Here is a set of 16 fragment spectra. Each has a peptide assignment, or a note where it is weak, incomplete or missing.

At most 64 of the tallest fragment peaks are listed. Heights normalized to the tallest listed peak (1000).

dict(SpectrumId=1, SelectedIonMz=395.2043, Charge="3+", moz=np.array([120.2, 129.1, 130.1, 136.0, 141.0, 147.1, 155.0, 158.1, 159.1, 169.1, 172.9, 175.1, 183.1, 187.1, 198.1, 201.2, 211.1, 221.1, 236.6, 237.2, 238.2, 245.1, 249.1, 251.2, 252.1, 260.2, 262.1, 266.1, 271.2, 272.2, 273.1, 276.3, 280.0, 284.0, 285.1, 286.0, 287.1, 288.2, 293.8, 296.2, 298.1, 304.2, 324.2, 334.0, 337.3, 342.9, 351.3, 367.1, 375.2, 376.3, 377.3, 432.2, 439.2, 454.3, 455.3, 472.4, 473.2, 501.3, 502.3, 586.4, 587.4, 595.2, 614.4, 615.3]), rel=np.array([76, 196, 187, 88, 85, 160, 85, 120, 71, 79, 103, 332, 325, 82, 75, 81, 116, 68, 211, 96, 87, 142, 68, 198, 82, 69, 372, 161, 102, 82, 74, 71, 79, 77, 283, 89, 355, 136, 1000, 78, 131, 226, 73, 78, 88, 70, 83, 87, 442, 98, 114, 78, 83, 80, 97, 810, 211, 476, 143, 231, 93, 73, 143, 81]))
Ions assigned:
175.1	y1
262.1	y2
375.2	y3
472.4	y4
236.6	y4^2
304.2	b2
432.2	b3
158.1	y1-17
245.1	y2-17
251.2	b4-98^2
614.4	b5-98
376.3	y3 iso1
473.2	y4 iso1
Shortlist: {"FRQS[Phospho]LPLSR": "99%"}

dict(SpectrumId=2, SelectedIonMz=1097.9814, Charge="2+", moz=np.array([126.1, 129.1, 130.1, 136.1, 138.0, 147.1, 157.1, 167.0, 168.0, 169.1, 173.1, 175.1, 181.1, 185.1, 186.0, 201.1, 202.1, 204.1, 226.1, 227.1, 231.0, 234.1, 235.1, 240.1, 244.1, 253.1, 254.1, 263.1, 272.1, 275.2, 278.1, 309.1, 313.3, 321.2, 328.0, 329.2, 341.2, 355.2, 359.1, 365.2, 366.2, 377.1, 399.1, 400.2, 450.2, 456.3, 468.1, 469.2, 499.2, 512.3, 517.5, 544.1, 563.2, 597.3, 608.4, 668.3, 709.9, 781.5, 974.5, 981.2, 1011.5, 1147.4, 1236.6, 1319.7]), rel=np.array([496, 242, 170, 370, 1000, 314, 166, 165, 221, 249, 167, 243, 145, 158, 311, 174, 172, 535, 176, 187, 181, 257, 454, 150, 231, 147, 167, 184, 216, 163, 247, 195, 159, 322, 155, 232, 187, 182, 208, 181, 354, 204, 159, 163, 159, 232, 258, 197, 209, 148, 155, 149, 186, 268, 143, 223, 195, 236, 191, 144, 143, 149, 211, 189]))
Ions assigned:
147.1	y1
234.1	y2
321.2	y3
468.1	y4
597.3	y5
668.3	y6
781.5	y7
1011.5	y9
1236.6	y11
263.1	b2
377.1	b3
608.4	b6
129.1	y1-18
450.2	y4-18
1319.7	y12-98
359.1	b3-18
235.1	a2
136.1	Imm-Y
Shortlist: {"VYNSSGAVT[Phospho]PQDDLAEFSSK": "95%"}

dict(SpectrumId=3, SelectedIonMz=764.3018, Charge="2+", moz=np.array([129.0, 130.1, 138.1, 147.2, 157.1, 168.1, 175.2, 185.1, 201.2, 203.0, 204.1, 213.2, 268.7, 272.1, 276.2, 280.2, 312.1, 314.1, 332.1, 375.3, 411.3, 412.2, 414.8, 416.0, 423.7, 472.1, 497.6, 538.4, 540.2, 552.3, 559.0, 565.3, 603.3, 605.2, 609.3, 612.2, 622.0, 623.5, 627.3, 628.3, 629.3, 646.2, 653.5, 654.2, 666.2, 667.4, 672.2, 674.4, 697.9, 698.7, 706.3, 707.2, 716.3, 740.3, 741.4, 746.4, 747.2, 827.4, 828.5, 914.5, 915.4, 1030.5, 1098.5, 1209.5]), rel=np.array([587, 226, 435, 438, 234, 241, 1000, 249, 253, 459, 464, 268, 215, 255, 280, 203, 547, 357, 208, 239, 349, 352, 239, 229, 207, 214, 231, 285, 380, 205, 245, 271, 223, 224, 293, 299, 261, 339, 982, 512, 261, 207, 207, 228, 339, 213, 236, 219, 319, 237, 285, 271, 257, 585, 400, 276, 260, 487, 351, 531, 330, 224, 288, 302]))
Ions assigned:
175.2	y1
312.1	y2
411.3	y3
540.2	y4
627.3	y5
740.3	y6
827.4	y7
914.5	y8
203.0	b2
332.1	b3
157.1	y1-18
609.3	y5-18
1098.5	y10-98
185.1	b2-18
314.1	b3-18
603.3	b6-98
628.3	y5 iso1
915.4	y8 iso1
Shortlist: {"SDES[Phospho]DSSLSEVHR": "85%", "S[Phospho]DESDSSLSEVHR": "5%", "SDESDS[Phospho]SLSEVHR": "5%"}

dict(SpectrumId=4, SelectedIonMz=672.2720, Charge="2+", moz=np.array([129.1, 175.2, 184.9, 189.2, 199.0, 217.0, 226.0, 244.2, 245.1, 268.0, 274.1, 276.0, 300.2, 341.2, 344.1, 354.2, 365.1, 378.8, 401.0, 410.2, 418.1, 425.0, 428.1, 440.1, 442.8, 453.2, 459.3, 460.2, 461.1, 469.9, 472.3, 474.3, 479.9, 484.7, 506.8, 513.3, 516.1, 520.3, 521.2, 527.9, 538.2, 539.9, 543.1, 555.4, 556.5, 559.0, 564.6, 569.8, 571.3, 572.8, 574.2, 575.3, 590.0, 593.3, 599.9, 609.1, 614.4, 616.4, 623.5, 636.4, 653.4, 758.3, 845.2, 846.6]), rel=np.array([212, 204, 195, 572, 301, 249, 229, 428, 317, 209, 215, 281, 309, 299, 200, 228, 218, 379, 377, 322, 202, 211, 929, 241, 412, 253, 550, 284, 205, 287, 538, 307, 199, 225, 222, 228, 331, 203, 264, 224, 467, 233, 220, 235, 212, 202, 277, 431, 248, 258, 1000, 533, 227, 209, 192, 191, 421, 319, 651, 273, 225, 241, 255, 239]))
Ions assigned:
244.2	y2
459.3	y4
574.2	y5
758.3	y7
217.0	b2
129.1	y1-18
354.2	y3-18
653.4	y6-18
199.0	b2-18
401.0	b4-98
189.2	a2
623.5	prec-98^2
Shortlist: {"SES[Phospho]DSSPDSKPK": "60%", "S[Phospho]ESDSSPDSKPK": "25%", "SESDS[Phospho]SPDSKPK": "15%"}

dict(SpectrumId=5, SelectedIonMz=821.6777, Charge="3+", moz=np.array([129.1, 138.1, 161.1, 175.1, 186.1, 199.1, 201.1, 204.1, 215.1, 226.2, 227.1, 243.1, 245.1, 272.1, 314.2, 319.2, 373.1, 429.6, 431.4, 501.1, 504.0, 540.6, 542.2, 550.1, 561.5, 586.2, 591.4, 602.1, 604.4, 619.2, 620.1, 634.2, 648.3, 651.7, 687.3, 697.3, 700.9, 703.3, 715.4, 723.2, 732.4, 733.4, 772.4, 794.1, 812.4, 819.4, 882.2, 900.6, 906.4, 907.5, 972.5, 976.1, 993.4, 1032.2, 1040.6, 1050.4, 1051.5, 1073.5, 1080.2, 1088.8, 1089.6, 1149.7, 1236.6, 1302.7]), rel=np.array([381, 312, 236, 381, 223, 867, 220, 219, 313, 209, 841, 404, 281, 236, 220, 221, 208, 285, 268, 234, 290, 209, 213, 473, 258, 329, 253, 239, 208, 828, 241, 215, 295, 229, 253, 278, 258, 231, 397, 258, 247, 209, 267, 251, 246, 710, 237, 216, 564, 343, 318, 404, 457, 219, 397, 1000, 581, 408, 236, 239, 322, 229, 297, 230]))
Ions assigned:
175.1	y1
319.2	y3
619.2	y6
732.4	y7
819.4	y8
906.4	y9
993.4	y10
1050.4	y11
1236.6	y13
1089.6	y21^2
245.1	y2-17
715.4	y7-17
976.1	y20-98^2
1040.6	y21-98^2
161.1	a2
620.1	y6 iso1
907.5	y9 iso1
1051.5	y11 iso1
Shortlist: {"STPESGES[Phospho]DKESVGSSSLGNEGSR": "55%", "STPESGESDKES[Phospho]VGSSSLGNEGSR": "20%", "STPES[Phospho]GESDKESVGSSSLGNEGSR": "15%", "ST[Phospho]PESGESDKESVGSSSLGNEGSR": "5%"}

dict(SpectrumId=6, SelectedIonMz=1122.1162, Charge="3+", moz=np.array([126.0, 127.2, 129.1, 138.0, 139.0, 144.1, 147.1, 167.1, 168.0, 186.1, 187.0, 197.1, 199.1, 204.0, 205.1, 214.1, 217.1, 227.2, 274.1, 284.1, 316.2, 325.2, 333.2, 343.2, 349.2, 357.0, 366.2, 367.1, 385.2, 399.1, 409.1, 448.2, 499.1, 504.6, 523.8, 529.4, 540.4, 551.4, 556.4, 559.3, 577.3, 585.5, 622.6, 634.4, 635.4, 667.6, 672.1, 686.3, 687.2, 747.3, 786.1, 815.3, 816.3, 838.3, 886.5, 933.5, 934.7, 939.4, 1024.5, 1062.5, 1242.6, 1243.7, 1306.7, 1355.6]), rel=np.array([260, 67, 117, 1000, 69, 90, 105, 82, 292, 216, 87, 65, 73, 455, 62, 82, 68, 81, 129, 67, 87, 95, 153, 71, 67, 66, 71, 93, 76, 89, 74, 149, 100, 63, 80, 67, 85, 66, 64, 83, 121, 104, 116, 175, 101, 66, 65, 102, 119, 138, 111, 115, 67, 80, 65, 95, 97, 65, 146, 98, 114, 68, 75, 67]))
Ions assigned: no ion series assigned
Shortlist: unknown

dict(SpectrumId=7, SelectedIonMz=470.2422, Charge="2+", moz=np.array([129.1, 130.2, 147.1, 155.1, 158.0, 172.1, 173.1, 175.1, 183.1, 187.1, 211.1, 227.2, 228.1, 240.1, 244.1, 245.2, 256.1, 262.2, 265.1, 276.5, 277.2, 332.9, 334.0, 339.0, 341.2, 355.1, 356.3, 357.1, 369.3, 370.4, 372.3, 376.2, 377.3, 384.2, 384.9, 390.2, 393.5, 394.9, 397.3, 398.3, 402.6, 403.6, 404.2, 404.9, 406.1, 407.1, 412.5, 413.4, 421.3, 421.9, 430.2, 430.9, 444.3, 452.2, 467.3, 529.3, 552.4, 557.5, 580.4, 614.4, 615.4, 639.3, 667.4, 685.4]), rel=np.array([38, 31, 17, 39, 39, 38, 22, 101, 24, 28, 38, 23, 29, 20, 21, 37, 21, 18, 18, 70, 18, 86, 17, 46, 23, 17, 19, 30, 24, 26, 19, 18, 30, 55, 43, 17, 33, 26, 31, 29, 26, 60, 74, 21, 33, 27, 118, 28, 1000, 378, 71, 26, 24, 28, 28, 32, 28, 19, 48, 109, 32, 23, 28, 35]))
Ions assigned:
175.1	y1
332.9	y3
228.1	b2
341.2	b3
244.1	y2-18
245.2	y2-17
614.4	y6-98
685.4	y7-98
211.1	b2-17
580.4	b6-98
667.4	b7-98
129.1	a1
421.3	prec-98^2
615.4	y6-98 iso1
Shortlist: {"RAIS[Phospho]VASR": "95%"}

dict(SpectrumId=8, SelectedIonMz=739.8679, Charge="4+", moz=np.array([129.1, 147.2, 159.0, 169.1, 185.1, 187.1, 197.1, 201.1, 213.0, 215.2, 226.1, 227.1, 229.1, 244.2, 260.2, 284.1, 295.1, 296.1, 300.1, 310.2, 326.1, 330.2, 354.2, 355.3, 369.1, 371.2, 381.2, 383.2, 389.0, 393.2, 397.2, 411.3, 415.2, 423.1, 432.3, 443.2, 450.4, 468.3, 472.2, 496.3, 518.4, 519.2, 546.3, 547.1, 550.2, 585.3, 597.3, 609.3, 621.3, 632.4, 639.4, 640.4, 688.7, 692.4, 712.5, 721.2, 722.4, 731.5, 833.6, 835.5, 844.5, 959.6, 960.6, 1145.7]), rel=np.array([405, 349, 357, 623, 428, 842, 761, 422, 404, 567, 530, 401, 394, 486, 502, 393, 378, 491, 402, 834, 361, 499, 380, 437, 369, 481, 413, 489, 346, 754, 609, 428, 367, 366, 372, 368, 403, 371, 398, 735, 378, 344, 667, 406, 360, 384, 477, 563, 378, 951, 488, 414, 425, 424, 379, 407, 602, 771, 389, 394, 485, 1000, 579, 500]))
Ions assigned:
147.2	y1
260.2	y2
518.4	y4
632.4	y5
731.5	y6
844.5	y7
959.6	y8
1145.7	y10
187.1	b2
300.1	b3
397.2	b4
496.3	b5
609.3	b6
129.1	y1-18
159.0	a2
960.6	y8 iso1
Shortlist: {"ADLPVITIDPASPQS[Phospho]PESVDLVNEELK": "65%", "ADLPVITIDPAS[Phospho]PQSPESVDLVNEELK": "25%"}

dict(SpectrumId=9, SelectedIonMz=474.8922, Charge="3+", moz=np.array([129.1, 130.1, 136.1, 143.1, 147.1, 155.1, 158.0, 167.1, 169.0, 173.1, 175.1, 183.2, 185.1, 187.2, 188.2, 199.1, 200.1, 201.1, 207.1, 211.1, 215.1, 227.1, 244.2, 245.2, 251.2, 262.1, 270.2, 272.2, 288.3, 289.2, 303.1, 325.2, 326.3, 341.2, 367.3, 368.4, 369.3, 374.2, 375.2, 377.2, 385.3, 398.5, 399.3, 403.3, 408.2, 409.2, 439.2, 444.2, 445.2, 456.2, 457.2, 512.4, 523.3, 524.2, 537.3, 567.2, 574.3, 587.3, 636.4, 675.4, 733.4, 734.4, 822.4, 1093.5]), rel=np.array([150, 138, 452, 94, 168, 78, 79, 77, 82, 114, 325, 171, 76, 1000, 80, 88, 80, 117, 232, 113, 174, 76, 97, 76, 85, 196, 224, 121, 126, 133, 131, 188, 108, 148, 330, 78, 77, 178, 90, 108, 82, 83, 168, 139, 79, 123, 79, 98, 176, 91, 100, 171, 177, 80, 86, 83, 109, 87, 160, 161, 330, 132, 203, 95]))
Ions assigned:
175.1	y1
303.1	y3
374.2	y4
445.2	y5
574.3	y6
444.2	y9^2
201.1	b2
272.2	b3
439.2	b4
158.0	y1-17
215.1	y2-17
183.2	b2-18
1093.5	b12-98
173.1	a2
244.2	a3
567.2	b6-98 or y11-18^2
Shortlist: {"VTAS[Phospho]PELAEAAAGR": "95%", "VT[Phospho]ASPELAEAAAGR": "5%"}

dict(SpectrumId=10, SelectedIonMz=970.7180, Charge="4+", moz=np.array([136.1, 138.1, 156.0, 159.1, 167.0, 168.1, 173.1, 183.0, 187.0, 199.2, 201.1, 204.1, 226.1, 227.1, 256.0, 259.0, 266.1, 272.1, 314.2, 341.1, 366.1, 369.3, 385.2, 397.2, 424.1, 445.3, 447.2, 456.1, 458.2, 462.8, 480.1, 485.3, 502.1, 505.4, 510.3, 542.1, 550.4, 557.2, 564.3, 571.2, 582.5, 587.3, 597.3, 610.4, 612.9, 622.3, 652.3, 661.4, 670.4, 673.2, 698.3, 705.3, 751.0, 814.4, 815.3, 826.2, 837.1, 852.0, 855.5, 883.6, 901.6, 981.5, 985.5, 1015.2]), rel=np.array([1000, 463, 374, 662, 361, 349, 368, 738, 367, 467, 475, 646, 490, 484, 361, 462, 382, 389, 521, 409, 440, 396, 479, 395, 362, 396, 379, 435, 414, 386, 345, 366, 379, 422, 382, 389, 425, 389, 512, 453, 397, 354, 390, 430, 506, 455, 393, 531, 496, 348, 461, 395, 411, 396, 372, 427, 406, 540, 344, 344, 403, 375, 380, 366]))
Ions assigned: no ion series assigned
Shortlist: no confident match

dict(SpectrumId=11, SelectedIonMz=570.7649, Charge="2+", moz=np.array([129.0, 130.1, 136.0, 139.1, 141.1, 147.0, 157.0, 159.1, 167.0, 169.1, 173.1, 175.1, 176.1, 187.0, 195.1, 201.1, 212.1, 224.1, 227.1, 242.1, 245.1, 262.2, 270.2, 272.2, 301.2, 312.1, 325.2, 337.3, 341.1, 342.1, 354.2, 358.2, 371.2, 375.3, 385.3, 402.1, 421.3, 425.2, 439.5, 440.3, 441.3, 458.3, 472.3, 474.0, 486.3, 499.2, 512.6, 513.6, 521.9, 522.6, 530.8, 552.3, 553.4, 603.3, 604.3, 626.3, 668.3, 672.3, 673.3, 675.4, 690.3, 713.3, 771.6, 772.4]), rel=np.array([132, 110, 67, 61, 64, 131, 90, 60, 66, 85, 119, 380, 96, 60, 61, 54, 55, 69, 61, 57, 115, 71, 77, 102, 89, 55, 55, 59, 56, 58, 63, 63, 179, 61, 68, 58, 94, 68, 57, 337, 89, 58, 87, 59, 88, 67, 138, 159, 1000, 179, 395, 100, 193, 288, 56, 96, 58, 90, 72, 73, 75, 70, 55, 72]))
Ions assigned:
175.1	y1
262.2	y2
375.3	y3
603.3	y5
371.2	b3
157.0	y1-18
358.2	y3-17
672.3	y6-98
354.2	b3-17
668.3	b6-98
129.0	a1
440.3	b4-98 or b7^2
521.9	prec-98^2
604.3	y5 iso1
Shortlist: {"RVDS[Phospho]PMLSR": "95%"}

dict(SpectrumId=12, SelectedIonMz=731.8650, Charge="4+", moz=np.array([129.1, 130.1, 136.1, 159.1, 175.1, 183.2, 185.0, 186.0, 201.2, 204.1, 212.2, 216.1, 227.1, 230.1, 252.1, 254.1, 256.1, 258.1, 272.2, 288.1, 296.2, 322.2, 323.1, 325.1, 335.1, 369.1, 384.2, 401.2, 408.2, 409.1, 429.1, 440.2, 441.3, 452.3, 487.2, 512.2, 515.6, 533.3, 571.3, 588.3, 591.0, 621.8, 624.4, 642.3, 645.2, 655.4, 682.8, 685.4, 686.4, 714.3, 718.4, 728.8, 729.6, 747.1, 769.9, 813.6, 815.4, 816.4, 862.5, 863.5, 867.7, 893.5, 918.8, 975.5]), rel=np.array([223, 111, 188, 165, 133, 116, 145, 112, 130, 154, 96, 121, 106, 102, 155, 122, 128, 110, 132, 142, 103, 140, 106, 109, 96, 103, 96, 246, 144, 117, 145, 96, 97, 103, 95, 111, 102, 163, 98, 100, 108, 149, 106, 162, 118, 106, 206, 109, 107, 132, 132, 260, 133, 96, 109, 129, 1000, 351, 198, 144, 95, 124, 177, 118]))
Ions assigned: no ion series assigned
Shortlist: unassigned

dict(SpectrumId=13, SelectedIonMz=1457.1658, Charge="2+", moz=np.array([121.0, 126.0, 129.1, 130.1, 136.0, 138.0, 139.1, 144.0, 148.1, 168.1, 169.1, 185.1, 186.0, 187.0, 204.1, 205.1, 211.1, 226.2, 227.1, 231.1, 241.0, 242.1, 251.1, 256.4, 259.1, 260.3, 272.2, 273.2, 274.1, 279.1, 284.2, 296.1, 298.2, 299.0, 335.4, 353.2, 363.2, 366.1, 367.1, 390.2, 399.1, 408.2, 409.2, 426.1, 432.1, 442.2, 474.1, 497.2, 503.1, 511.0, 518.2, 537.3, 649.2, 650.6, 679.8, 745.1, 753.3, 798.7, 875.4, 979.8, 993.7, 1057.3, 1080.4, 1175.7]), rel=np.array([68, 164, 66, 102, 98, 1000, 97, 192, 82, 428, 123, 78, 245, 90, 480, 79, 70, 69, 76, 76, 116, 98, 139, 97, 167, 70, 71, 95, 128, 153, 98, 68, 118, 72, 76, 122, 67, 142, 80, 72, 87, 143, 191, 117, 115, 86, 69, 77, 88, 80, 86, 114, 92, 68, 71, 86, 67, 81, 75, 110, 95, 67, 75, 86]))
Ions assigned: no ion series assigned
Shortlist: unknown

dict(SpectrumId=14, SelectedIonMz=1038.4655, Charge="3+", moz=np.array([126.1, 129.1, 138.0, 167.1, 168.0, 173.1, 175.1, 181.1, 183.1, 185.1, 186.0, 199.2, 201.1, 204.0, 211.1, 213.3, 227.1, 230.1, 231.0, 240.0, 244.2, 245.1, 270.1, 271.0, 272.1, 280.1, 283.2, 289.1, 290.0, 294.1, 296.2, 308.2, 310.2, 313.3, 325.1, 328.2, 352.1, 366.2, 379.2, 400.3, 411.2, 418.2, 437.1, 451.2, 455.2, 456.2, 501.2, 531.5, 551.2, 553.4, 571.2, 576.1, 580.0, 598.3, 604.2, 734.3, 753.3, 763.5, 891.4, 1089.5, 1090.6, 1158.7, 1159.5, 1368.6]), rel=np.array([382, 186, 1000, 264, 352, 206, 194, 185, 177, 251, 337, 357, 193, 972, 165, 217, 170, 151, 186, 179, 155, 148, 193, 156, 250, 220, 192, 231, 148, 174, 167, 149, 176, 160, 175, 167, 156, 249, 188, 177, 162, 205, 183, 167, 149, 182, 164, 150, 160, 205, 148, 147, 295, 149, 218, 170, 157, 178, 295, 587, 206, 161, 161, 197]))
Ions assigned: no ion series assigned
Shortlist: unknown

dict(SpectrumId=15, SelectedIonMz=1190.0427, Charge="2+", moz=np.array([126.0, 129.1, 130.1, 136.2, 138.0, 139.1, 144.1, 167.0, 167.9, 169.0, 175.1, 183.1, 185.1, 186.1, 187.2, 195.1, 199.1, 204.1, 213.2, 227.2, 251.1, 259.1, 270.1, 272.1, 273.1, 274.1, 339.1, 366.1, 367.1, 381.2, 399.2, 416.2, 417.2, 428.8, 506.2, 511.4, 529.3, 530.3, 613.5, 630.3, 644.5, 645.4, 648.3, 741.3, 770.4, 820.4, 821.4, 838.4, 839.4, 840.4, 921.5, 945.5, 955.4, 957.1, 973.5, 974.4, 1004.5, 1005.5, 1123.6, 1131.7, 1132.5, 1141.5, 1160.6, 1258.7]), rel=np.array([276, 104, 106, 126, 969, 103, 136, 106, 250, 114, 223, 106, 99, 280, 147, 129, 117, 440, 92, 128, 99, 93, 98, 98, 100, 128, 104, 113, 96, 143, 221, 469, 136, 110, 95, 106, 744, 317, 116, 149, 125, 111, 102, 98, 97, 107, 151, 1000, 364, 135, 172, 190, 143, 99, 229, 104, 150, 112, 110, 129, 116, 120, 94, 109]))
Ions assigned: no ion series assigned
Shortlist: none found

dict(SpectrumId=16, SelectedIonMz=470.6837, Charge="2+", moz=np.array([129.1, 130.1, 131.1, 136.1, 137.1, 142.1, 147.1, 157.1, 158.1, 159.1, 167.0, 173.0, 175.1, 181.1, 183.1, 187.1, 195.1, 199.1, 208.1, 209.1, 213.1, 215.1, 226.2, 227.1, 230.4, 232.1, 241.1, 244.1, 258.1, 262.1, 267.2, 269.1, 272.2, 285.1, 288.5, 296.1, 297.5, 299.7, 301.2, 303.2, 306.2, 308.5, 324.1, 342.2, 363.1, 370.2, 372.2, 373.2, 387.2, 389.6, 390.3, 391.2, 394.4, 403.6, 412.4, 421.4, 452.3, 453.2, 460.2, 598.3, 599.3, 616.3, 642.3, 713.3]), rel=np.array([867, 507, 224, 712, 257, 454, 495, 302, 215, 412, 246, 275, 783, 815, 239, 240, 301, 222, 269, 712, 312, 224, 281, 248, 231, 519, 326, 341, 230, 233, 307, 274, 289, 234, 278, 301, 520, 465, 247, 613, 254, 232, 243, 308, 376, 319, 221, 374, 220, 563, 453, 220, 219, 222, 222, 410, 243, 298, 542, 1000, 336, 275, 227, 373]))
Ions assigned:
175.1	y1
232.1	y2
363.1	y3
460.2	y4
157.1	y1-18
215.1	y2-17
616.3	y6-98
713.3	y7-98
209.1	b2-18
296.1	b3-18
199.1	a2
421.4	prec-98^2
Shortlist: {"EPSS[Phospho]PMGR": "60%", "EPS[Phospho]SPMGR": "35%"}

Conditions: Sampled organism(s): Mus musculus. Recorded on Orbitrap Fusion Lumos. Expect fragment mass errors of up to 0.5 m/z.